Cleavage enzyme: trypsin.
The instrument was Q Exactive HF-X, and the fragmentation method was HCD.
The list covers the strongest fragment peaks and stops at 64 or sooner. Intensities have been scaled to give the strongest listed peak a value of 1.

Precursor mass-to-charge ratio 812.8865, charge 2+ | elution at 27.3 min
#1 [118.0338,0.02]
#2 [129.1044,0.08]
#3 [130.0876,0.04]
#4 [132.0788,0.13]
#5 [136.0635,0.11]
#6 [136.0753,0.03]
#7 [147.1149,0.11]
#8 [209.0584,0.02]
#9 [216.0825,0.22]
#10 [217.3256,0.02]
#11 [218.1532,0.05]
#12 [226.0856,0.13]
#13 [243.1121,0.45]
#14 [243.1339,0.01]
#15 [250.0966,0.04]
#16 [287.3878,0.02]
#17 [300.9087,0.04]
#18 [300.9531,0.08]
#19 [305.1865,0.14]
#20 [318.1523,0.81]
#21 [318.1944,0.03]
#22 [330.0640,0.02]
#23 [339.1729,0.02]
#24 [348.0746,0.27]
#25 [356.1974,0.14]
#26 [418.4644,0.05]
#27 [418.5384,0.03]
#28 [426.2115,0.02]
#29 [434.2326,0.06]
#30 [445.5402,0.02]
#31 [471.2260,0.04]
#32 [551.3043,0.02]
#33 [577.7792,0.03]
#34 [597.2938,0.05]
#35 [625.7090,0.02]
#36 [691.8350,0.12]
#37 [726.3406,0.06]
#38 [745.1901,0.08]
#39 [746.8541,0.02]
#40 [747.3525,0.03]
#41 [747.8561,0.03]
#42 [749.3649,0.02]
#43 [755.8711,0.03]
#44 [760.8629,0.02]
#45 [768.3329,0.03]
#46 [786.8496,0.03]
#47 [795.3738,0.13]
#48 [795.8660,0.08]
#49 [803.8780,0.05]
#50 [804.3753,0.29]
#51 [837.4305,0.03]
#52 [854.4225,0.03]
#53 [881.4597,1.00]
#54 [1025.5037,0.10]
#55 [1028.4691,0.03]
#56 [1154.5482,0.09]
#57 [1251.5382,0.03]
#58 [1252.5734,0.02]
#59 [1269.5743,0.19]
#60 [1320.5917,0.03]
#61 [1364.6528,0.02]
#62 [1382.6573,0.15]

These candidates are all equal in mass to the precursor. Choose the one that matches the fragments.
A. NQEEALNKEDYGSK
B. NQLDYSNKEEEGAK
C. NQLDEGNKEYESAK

C fits best. Ion matches (b and y): 4 for A, 10 for B and 17 for C.

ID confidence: 99%
Peak identities: 243.11 = b2+ | 804.38 = parent-NH3++ | 1269.57 = y11+ | 1382.66 = y12+ | 356.20 = b3+ | 305.19 = y3+ | 226.09 = b2-NH3+ | 691.84 = y12++ | 147.11 = y1+ | 1025.50 = y9+ | 1154.55 = y10+ | 129.10 = y1-H2O+ | 434.23 = y4+ | 726.34 = y6+ | 803.88 = parent-H2O++ | 597.29 = y5+ | 218.15 = y2+ | 471.23 = b4+ | 130.09 = y1-NH3+ | 1028.47 = b9+ | 747.86 = y13-NH3++ isotope | 755.87 = y13++ | 747.35 = y13-NH3++ | 1320.59 = b11+ | 577.78 = y10++ | 136.08 = imm(Y) | 1364.65 = y12-H2O+ | 746.85 = y13-H2O++ | 339.17 = b3-NH3+